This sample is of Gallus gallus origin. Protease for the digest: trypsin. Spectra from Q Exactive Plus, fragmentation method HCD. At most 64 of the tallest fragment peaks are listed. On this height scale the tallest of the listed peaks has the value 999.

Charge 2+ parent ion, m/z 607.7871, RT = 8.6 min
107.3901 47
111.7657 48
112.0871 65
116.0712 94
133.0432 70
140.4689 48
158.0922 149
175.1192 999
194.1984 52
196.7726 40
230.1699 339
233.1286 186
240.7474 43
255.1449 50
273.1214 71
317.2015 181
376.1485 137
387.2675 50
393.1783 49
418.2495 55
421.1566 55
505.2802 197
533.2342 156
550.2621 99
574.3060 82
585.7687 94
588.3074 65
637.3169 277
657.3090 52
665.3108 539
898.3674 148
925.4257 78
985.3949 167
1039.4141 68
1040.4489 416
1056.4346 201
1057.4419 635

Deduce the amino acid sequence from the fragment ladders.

Converting the precursor at m/z 607.7871 (2+) to neutral mass gives 1213.560 Da.

y ions read from the C-terminal end; the starting point is water plus a proton (19.018):
y1 175.1192: +156.1014 = R
y ion 550.2621: +375.1429 = residues left unassigned
y ion 898.3674: +348.1053 = residues left unassigned
Subtracting the last y ion from MH+: 316.20 = S with the terminal +229.16

The b series is read from the N-terminus and starts from a proton (1.007):
b1 317.2015: +316.1942 = S with the terminal +229.16
b2 418.2495: +101.0480 = T
b3 505.2802: +87.0307 = S
b4 665.3108: +160.0306 = C(+57.02)
b6 925.4257: +260.1149 = a gap consistent with L/I + M(+15.99), or P + Y
b7 1040.4489: +115.0232 = D
Mass difference, last b ion to MH+ minus H2O: 156.11 = R

So far the sequence reads [+229.1629]-STSC[+57.0215]{260.1149}DR, with masses in place of the unread parts.

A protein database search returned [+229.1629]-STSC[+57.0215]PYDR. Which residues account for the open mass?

PY weighs 260.116, for the gap of 260.1149.
Peptide mass: 1213.560 Da (calculated).

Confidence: 98%
Ions assigned: 112.09 is R-NH3 immonium, 133.04 is C(cam) immonium, 158.09 is y1-NH3, 175.12 is y1, 230.17 is intact tag, 273.12 is y2-NH3, 317.20 is b1, 376.15 is int. PYD, 418.25 is b2, 505.28 is b3, 533.23 is y4-NH3, 550.26 is y4, 637.32 is a4, 665.31 is b4, 898.37 is y7, 925.43 is b6, 1040.45 is b7